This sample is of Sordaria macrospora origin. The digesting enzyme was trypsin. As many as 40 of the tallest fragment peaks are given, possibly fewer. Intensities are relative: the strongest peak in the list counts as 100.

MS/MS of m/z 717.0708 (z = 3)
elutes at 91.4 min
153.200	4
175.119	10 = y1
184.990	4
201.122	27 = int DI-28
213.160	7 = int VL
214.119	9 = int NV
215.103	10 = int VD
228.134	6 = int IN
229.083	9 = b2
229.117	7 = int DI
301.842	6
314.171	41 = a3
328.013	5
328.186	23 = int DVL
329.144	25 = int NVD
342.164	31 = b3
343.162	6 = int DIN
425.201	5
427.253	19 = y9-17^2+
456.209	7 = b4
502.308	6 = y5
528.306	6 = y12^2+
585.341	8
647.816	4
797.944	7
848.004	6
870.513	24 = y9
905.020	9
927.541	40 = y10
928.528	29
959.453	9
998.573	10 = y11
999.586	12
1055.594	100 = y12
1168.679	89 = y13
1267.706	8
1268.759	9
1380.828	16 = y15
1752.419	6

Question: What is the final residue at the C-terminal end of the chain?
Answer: R (arginine).

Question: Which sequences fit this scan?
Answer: {"[Acetyl]-ADINVDVLVIGAGPTGLGAAKR": 0.99}

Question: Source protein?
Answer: Amine oxidase domain-containing protein (SMACR_02507, A0A8S8ZV60), residues 2 to 23.

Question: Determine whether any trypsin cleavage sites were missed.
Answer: Missed sites: 1, after K21.